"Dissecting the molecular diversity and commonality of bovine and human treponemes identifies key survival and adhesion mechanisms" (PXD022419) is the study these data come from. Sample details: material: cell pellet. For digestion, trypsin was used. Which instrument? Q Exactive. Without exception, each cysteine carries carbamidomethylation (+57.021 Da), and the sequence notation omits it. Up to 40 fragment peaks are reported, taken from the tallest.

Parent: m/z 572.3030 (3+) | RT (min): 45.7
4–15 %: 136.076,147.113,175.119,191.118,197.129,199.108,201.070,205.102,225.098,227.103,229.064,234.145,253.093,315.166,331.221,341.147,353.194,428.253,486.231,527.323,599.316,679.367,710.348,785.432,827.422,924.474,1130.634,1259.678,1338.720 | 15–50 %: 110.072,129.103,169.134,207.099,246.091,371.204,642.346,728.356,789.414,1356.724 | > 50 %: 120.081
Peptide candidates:
1) MNIPENTIVLSGDRR	probable
Elemental formula: C71H123N23O24S
Theoretical neutral mass: 1713.8832 Da
Precursor error: +2.3 ppm
Explained intensity: 24%
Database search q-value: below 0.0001
Order not fixed by the main ion series: M1-N2, N6-D13
Marked peaks: 175.119: y1+ | 331.221: y2+ | 1130.634: y10+ | 1259.678: y11+ | 1356.724: y12+ | 246.091: b2+ | 785.432: y7-NH3+ | 1338.720: y12-H2O+ | 229.064: b2-NH3+ | 341.147: internal PEN
Likely co-fragmented peptide: KGEIVDFPVEIDHSK/3 at m/z 571.63, with 147.113: y1+ | 234.145: y2+ | 315.166: b3+ | 371.204: y3+ | 428.253: b4+ | 486.231: y4+ | 527.323: b5+ | 599.316: y5+ | 642.346: b6+ | 728.356: y6+ | 789.414: b7+ | 827.422: y7+ | 924.474: y8+